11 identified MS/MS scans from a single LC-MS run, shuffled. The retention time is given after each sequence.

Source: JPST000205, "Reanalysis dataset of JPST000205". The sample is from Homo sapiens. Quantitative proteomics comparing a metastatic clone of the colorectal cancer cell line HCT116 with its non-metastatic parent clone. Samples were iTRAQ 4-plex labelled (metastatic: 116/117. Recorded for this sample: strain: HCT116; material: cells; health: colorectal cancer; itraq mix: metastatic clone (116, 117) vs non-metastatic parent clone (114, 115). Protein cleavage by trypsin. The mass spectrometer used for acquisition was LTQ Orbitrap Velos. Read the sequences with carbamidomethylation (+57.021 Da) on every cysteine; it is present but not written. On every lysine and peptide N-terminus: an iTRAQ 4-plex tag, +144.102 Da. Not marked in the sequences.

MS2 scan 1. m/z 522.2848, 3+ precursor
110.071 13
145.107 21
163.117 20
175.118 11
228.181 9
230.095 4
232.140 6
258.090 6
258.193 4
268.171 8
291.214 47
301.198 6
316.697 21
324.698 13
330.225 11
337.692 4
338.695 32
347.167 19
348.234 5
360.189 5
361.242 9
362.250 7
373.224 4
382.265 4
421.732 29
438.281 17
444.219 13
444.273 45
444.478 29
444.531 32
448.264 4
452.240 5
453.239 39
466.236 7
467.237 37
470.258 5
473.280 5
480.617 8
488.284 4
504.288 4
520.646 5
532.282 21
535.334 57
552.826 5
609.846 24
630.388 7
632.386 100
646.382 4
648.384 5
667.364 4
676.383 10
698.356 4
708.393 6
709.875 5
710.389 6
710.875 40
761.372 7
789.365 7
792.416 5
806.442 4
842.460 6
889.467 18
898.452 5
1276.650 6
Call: SDGKPCPPFK
Match confidence: almost certain
Explained peaks: {"145.107": "intact tag", "230.095": "internal-PC-CO", "232.140": "b(1)", "258.090": "internal-PC", "268.171": "y(3)++", "291.214": "y(1)", "316.697": "y(4)++", "330.225": "internal-GK", "338.695": "b(4)++", "347.167": "b(2)", "438.281": "y(2)", "467.237": "b(6)++", "535.334": "y(3)", "609.846": "y(8)++", "632.386": "y(4)", "648.384": "a(4)", "667.364": "y(9)++", "676.383": "b(4)", "792.416": "y(5)", "889.467": "y(6)"}
tR = 29.1 min

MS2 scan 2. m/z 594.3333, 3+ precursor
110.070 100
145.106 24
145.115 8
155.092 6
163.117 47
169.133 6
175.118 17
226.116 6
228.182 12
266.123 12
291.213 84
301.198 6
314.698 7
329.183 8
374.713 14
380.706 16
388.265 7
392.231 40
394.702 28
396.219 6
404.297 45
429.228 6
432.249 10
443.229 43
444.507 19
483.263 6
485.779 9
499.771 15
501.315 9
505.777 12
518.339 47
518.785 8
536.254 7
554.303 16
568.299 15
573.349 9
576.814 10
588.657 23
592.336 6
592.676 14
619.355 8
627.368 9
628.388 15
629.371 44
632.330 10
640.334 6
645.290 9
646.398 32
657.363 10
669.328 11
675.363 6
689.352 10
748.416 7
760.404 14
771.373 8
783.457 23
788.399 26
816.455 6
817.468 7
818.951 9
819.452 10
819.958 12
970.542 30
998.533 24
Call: MRPQMPIHQNLK
Match confidence: almost certain
Explained peaks: {"110.070": "immonium H", "145.106": "intact tag", "226.116": "internal-PQ", "266.123": "internal-HQ", "291.213": "y(1)", "329.183": "b(4)++", "392.231": "y(5)++", "394.702": "b(5)++", "404.297": "y(2)", "432.249": "b(2)", "443.229": "b(6)++", "499.771": "b(7)++", "518.339": "y(3)", "554.303": "y(8)-NH3++", "568.299": "b(8)++", "588.657": "prec-NH3+++", "628.388": "y(4)-H2O", "629.371": "y(4)-NH3", "632.330": "b(9)++", "640.334": "b(4)-NH3", "646.398": "y(4)", "657.363": "b(4)", "689.352": "b(10)++", "760.404": "a(5)", "771.373": "b(5)-NH3", "783.457": "y(5)", "788.399": "b(5)", "970.542": "a(7)", "998.533": "b(7)"}
tR = 38.8 min

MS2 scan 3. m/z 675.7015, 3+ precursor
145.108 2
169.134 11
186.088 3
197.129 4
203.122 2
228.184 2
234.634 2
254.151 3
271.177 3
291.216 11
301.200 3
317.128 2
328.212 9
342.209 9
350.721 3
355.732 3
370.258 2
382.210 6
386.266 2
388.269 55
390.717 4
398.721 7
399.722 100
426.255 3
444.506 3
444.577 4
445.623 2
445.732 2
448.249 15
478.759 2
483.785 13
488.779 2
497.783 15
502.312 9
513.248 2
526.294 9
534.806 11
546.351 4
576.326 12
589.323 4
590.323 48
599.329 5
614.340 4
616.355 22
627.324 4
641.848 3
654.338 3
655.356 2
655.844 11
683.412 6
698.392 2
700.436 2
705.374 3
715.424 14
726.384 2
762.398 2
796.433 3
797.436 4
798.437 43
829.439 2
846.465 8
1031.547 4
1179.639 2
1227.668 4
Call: KEHDPVGQMVNNPK
Match confidence: almost certain
Explained peaks: {"145.108": "intact tag", "169.134": "internal-PV-CO", "186.088": "internal-GQ", "197.129": "internal-PV", "254.151": "internal-PVG", "291.216": "y(1)", "317.128": "internal-GQM", "342.209": "b(3)++", "370.258": "y(2)-H2O", "382.210": "internal-PVGQ", "388.269": "y(2)", "390.717": "b(4)-H2O++", "399.722": "b(4)++", "448.249": "b(5)++", "488.779": "b(6)-H2O++", "497.783": "b(6)++", "502.312": "y(3)", "513.248": "internal-PVGQM", "526.294": "b(7)++", "546.351": "b(2)", "590.323": "b(8)++", "599.329": "y(4)-NH3", "614.340": "y(10)++", "616.355": "y(4)", "655.844": "b(9)++", "683.412": "b(3)", "698.392": "y(5)-NH3", "705.374": "b(10)++", "715.424": "y(5)", "762.398": "b(11)++", "798.437": "b(4)", "829.439": "y(6)-NH3", "846.465": "y(6)", "1031.547": "y(8)", "1179.639": "b(8)", "1227.668": "y(10)"}
tR = 27.7 min

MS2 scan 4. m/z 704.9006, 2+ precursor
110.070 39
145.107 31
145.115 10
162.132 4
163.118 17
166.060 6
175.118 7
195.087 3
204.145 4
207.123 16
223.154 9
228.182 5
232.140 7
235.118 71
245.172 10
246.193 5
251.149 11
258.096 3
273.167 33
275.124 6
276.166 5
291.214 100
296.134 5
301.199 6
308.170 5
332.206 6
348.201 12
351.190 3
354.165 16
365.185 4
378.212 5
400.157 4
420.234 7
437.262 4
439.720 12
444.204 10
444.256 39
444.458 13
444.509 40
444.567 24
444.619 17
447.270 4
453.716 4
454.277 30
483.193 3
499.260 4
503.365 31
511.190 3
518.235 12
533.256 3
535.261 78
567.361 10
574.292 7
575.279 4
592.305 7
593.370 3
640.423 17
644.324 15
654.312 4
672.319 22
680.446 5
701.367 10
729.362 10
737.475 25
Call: QFDHPHIVK
Match confidence: almost certain
Explained peaks: {"110.070": "immonium H", "145.107": "intact tag", "207.123": "internal-HP-CO", "223.154": "internal-HI-CO", "235.118": "internal-HP", "245.172": "a(1)", "251.149": "internal-HI", "273.167": "b(1)", "291.214": "y(1)", "348.201": "internal-PHI", "400.157": "internal-FDH", "420.234": "b(2)", "447.270": "internal-PHIV", "453.716": "b(6)++", "503.365": "y(3)", "518.235": "b(3)-NH3", "535.261": "b(3)", "640.423": "y(4)", "644.324": "a(4)", "654.312": "b(4)-H2O", "672.319": "b(4)", "737.475": "y(5)"}
tR = 28.3 min

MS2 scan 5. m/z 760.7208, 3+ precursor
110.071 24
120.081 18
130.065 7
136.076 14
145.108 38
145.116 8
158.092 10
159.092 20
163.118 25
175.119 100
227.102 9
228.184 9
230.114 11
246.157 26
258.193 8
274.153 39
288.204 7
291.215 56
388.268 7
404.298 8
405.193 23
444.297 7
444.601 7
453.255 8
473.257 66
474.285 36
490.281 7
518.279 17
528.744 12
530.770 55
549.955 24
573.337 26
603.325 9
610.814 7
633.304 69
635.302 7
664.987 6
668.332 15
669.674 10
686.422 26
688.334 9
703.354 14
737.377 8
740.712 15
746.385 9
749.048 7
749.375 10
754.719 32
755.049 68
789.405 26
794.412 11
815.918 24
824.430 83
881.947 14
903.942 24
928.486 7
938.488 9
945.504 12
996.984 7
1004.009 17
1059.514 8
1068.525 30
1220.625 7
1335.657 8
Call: EMIDKWEDRWEWLR
Match confidence: almost certain
Explained peaks: {"145.108": "intact tag", "158.092": "y(1)-NH3", "159.092": "immonium W", "175.119": "y(1)", "246.157": "a(1)", "274.153": "b(1)", "288.204": "y(2)", "405.193": "b(2)", "453.255": "b(5)++", "473.257": "y(6)++", "474.285": "y(3)", "490.281": "a(3)", "518.279": "b(3)", "530.770": "y(7)++", "603.325": "y(4)", "610.814": "b(7)++", "633.304": "b(4)", "668.332": "b(8)++", "669.674": "y(13)+++", "688.334": "y(9)++", "703.354": "internal-DKWE", "737.377": "b(9)-H2O++", "746.385": "b(9)++", "754.719": "prec-H2O+++", "755.049": "prec-NH3+++", "789.405": "y(5)", "815.918": "y(10)-NH3++", "824.430": "y(10)++", "881.947": "y(11)++", "903.942": "b(11)++", "928.486": "y(6)-NH3", "938.488": "y(12)++", "945.504": "y(6)", "996.984": "b(12)++", "1004.009": "y(13)++", "1220.625": "b(7)", "1335.657": "b(8)"}
tR = 98.3 min

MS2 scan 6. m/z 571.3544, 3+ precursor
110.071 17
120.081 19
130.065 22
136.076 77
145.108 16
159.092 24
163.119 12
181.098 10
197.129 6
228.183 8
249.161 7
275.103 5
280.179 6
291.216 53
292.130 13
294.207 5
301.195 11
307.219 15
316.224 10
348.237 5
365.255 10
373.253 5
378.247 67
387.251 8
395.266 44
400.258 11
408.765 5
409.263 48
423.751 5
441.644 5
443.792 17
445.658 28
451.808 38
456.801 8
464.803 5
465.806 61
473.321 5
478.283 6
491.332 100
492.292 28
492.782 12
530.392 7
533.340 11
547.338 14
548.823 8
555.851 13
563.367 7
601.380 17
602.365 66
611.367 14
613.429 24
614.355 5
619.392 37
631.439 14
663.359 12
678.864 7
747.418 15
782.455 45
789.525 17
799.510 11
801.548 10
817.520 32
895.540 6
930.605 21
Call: KLTWLYQLSK
Match confidence: almost certain
Explained peaks: {"136.076": "immonium Y", "145.108": "intact tag", "159.092": "immonium W", "291.216": "y(1)", "292.130": "internal-YQ", "301.195": "y(4)-H2O++", "307.219": "b(3)-H2O++", "316.224": "b(3)++", "378.247": "y(2)", "400.258": "b(4)-H2O++", "409.263": "b(4)++", "456.801": "b(5)-H2O++", "465.806": "b(5)++", "473.321": "y(3)-H2O", "491.332": "y(3)", "530.392": "b(2)", "547.338": "b(6)++", "601.380": "y(4)-H2O", "602.365": "y(4)-NH3", "611.367": "b(7)++", "613.429": "b(3)-H2O", "619.392": "y(4)", "631.439": "b(3)", "782.455": "y(5)", "789.525": "a(4)", "799.510": "b(4)-H2O", "817.520": "b(4)", "895.540": "y(6)", "930.605": "b(5)"}
tR = 85.2 min

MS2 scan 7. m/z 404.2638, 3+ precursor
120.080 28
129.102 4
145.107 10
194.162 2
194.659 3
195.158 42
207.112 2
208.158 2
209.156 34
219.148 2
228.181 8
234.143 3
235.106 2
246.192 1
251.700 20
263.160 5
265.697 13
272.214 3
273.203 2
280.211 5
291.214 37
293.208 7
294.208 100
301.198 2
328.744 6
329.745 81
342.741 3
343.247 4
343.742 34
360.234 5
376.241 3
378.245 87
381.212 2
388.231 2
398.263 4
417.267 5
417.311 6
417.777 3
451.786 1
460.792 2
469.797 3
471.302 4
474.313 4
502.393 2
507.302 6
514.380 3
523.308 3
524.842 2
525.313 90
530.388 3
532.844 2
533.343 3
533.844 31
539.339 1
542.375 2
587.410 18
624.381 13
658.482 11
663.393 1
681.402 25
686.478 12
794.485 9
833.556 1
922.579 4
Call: KIGVFSK
Match confidence: almost certain
Explained peaks: {"120.080": "immonium F", "145.107": "intact tag", "207.112": "internal-FS-CO", "209.156": "b(1)++", "235.106": "internal-FS", "263.160": "y(3)++", "265.697": "b(2)++", "273.203": "y(1)-H2O", "291.214": "y(1)", "294.208": "b(3)++", "343.742": "b(4)++", "360.234": "y(2)-H2O", "378.245": "y(2)", "398.263": "prec-H2O+++", "451.786": "b(6)-H2O++", "460.792": "b(6)++", "502.393": "a(2)", "507.302": "y(3)-H2O", "525.313": "y(3)", "530.388": "b(2)", "587.410": "b(3)", "624.381": "y(4)", "658.482": "a(4)", "663.393": "y(5)-H2O", "681.402": "y(5)", "686.478": "b(4)", "794.485": "y(6)"}
tR = 35.4 min

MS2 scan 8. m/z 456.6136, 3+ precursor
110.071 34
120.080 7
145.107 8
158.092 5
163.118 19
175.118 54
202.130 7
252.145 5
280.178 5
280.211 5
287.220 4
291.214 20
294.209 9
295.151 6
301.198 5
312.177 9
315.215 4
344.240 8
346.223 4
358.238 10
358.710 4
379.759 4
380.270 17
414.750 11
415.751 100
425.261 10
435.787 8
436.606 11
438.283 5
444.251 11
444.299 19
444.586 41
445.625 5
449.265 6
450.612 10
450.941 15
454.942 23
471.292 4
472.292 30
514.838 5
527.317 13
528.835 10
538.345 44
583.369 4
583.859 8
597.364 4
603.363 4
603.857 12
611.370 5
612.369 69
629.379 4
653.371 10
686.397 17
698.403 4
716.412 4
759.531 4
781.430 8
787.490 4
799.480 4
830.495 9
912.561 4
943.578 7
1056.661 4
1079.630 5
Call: GIKQDLIHR
Match confidence: almost certain
Explained peaks: {"110.071": "immonium H", "145.107": "intact tag", "158.092": "y(1)-NH3", "175.118": "y(1)", "202.130": "b(1)", "287.220": "a(2)", "294.209": "b(3)++", "295.151": "y(2)-NH3", "312.177": "y(2)", "315.215": "b(2)", "358.238": "b(4)++", "415.751": "b(5)++", "425.261": "y(3)", "450.612": "prec-H2O+++", "450.941": "prec-NH3+++", "472.292": "b(6)++", "527.317": "y(7)++", "528.835": "b(7)++", "538.345": "y(4)", "583.859": "y(8)++", "597.364": "b(8)++", "629.379": "internal-IKQD", "653.371": "y(5)", "781.430": "y(6)", "830.495": "b(5)", "943.578": "b(6)", "1056.661": "b(7)"}
tR = 30.9 min

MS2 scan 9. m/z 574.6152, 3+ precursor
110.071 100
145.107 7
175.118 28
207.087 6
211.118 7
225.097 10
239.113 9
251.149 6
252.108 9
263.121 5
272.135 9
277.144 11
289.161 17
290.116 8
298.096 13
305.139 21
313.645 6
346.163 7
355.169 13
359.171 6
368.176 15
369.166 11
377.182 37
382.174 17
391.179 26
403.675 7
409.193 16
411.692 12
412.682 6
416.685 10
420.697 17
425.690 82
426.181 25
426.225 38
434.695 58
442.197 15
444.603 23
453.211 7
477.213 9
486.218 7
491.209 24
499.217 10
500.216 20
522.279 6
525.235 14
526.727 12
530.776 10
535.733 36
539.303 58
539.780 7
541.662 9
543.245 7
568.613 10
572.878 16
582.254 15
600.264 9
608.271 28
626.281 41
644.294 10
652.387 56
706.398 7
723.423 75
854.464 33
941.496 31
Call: CHTTHSMALIHNR
Match confidence: almost certain
Explained peaks: {"110.071": "immonium H", "145.107": "intact tag", "175.118": "y(1)", "207.087": "internal-HS-H2O", "211.118": "internal-HT-CO", "225.097": "internal-HS", "239.113": "internal-HT", "251.149": "internal-IH", "252.108": "internal-HN", "263.121": "b(3)-H2O++", "277.144": "a(1)", "289.161": "y(2)", "290.116": "internal-SMA", "305.139": "b(1)", "313.645": "b(4)-H2O++", "382.174": "b(5)-H2O++", "391.179": "b(5)++", "409.193": "y(3)-NH3", "425.690": "b(6)-H2O++", "434.695": "b(6)++", "442.197": "b(2)", "477.213": "internal-HTTH", "491.209": "b(7)-H2O++", "500.216": "b(7)++", "522.279": "y(4)-NH3", "525.235": "b(3)-H2O", "526.727": "b(8)-H2O++", "530.776": "y(9)-H2O++", "535.733": "b(8)++", "539.303": "y(4)", "539.780": "y(9)++", "543.245": "b(3)", "568.613": "prec-H2O+++", "626.281": "b(4)-H2O", "644.294": "b(4)", "652.387": "y(5)", "706.398": "y(6)-NH3", "723.423": "y(6)", "854.464": "y(7)", "941.496": "y(8)"}
tR = 14.3 min

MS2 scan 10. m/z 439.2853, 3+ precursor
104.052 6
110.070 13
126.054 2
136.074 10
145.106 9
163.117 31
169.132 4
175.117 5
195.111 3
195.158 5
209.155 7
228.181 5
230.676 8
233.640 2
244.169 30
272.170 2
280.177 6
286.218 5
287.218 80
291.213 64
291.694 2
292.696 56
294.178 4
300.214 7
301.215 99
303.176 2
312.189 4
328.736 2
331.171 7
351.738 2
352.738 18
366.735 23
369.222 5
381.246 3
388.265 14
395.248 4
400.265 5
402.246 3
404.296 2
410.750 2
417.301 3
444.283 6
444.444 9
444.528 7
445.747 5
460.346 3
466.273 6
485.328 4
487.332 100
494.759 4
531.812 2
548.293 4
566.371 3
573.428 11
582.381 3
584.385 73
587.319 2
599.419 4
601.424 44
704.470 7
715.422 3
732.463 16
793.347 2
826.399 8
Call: KALMPPVK
Match confidence: almost certain
Explained peaks: {"104.052": "immonium M", "145.106": "intact tag", "195.111": "internal-PP", "209.155": "b(1)++", "244.169": "y(3)++", "291.213": "y(1)", "292.696": "y(4)++", "294.178": "internal-PPV", "301.215": "b(3)++", "366.735": "b(4)++", "417.301": "b(1)", "460.346": "a(2)", "487.332": "y(3)", "566.371": "y(4)-H2O", "573.428": "a(3)", "584.385": "y(4)", "601.424": "b(3)", "704.470": "a(4)", "715.422": "y(5)", "732.463": "b(4)"}
tR = 34.5 min

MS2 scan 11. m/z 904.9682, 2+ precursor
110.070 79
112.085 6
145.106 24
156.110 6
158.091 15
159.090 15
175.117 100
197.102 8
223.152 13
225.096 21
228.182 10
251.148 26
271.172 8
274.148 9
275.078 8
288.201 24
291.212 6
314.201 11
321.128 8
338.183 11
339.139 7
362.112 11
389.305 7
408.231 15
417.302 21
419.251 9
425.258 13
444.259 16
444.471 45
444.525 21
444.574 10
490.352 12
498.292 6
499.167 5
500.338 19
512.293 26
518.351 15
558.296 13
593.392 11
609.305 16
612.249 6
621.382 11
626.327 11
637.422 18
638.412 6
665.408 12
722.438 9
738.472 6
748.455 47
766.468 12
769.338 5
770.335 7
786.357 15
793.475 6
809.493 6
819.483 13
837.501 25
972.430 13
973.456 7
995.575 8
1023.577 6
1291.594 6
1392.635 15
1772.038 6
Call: KTFTAWCNSHLR
Match confidence: almost certain
Explained peaks: {"110.070": "immonium H", "112.085": "immonium R-NH3", "145.106": "intact tag", "158.091": "y(1)-NH3", "159.090": "immonium W", "175.117": "y(1)", "197.102": "internal-SH-CO", "223.152": "internal-HL-CO", "225.096": "internal-SH", "251.148": "internal-HL", "271.172": "y(2)-NH3", "275.078": "internal-CN", "288.201": "y(2)", "321.128": "internal-NSH-H2O", "338.183": "internal-SHL", "339.139": "internal-NSH", "362.112": "internal-CNS", "389.305": "a(1)", "408.231": "y(3)-NH3", "417.302": "b(1)", "425.258": "y(3)", "490.352": "a(2)", "499.167": "internal-CNSH", "500.338": "b(2)-H2O", "512.293": "y(4)", "518.351": "b(2)", "609.305": "y(5)-NH3", "626.327": "y(5)", "637.422": "a(3)", "665.408": "b(3)", "738.472": "a(4)", "748.455": "b(4)-H2O", "766.468": "b(4)", "769.338": "y(6)-NH3", "786.357": "y(6)", "819.483": "b(5)-H2O", "837.501": "b(5)", "972.430": "y(7)", "995.575": "a(6)", "1023.577": "b(6)", "1291.594": "y(10)", "1392.635": "y(11)"}
tR = 44.4 min